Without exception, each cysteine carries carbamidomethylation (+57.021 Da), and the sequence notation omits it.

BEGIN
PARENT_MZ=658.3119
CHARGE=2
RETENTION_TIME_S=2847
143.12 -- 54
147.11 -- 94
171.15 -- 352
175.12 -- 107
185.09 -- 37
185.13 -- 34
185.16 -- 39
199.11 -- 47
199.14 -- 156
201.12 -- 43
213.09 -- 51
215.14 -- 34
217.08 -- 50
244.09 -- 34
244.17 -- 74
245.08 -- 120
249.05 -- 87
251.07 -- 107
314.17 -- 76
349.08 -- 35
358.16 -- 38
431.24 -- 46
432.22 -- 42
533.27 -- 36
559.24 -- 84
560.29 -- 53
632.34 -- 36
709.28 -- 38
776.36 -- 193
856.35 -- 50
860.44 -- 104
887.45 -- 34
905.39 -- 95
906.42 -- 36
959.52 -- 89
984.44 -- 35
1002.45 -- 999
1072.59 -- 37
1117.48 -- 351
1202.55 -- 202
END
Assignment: VVDPETDEHFK - firm
Elemental formula: C58H86N14O21
Share of listed intensity explained: 67%
Backbone bonds with an ion: 7 of 10
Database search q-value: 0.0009
Protein match: Na(+)/H(+) exchange regulatory cofactor NHE-RF2 (NHERF2, Q15599)
Protein's organism: Homo sapiens
Assignments:
mz,ion
1002.45,y8
171.15,a2
1117.48,y9
776.36,y6
199.14,b2
245.08,internal-DE
905.39,y7
147.11,y1
559.24,y9++
314.17,b3
560.29,y4
213.09,internal-DP
217.08,internal-TD
431.24,y3
709.28,internal-PETDEH
185.09,internal-DP-CO
984.44,y8-H2O

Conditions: In terms of species, the sample is from Homo sapiens. The study compares the glomerular proteome of two forms of C3 glomerulopathy, dense deposit disease and C3 glomerulonephritis, to explain why deposits appear dense only in dense deposit disease. Glomeruli were laser-microdissected from kidney biopsies of patient cases and controls and analysed by label-free LC-MS/MS. Experimental condition: material: laser-microdissected glomeruli (FFPE kidney biopsy); clinical group: C3 glomerulonephritis. Digestion protease: trypsin.